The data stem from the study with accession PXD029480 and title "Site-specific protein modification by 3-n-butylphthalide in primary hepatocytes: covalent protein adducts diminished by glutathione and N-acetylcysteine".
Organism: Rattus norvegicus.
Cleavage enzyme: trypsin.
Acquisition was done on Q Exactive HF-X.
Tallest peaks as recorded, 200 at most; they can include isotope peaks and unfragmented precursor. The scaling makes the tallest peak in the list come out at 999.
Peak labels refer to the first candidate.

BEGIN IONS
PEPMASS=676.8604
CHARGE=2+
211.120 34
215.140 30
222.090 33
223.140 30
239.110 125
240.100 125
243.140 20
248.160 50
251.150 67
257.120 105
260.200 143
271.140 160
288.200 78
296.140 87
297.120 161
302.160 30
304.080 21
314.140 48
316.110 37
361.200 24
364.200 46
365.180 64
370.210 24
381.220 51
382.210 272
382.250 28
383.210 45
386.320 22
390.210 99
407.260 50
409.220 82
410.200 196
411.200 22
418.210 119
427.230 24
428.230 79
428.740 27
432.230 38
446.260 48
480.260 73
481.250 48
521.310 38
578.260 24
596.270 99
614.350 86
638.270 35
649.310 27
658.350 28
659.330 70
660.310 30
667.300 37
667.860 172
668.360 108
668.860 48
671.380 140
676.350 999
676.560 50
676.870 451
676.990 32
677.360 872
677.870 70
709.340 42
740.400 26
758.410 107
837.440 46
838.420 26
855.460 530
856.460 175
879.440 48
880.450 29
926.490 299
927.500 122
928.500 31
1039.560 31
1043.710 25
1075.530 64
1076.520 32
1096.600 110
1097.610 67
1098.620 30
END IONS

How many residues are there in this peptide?
It contains 14 residues.

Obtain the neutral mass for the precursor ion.
1351.706 Da, where the mass equals 2 times (m/z − 1.00728).

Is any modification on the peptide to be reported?
Negative.

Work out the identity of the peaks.
260.200 y2 +LK, 446.260 y4 +GE, 614.350 y6 +PA, 671.380 y7 +G, 758.410 y8 +S, 855.460 y9 +P, 428.230 y9 2+, 926.490 y10 +A, 1039.560 y11 +I, 1096.600 y12 +G, 257.120 b2 +QQ, 314.140 b3 +G, 427.230 b4 +I, 740.400 y8-H2O, 837.440 y9-H2O, 838.420 y9-NH3, 239.110 b2-H2O, 240.100 b2-NH3, 296.140 b3-H2O, 297.120 b3-NH3, 409.220 b4-H2O, 410.200 b4-NH3, 480.260 b5-H2O, 481.250 b5-NH3, 1075.530 b12-H2O, 1076.520 b12-NH3, 667.860 parent-H2O 2+, 370.210 int QGIA, 411.200 b4-NH3 isotope, 668.360 parent-H2O 2+ isotope, 668.860 parent-H2O 2+ 2nd isotope, 856.460 y9 isotope, 927.500 y10 isotope, 928.500 y10 2nd isotope, 1097.610 y12 isotope, 1098.620 y12 2nd isotope

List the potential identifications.
QQGIAPSGPAGELK (prob. 99%)

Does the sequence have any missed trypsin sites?
No, none.